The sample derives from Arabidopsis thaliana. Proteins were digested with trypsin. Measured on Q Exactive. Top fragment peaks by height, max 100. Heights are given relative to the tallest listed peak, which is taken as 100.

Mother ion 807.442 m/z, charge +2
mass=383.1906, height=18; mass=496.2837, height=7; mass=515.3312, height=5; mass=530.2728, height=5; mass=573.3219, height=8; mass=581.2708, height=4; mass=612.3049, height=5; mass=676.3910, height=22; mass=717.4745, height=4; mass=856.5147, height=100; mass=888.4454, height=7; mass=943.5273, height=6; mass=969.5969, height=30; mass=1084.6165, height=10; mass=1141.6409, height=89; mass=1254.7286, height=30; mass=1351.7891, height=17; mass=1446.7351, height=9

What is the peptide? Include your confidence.
DFPLGDLPMIQVLR [0.99]

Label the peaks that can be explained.
856.51 -> y7, 1141.64 -> y10, 969.60 -> y8, 1254.73 -> y11, 676.39 -> y12^2, 383.19 -> internal PLGD, 1351.79 -> y12, 1084.62 -> y9, 515.33 -> y4

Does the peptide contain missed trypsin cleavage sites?
No missed sites.

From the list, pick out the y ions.
y4, y7, y8, y9, y10, y11 and y12.

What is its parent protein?
Imidazole glycerol phosphate synthase hisHF, chloroplastic (HISN4, Q9SZ30), residues 348 to 361 (not unique: other genes encoding it, 2).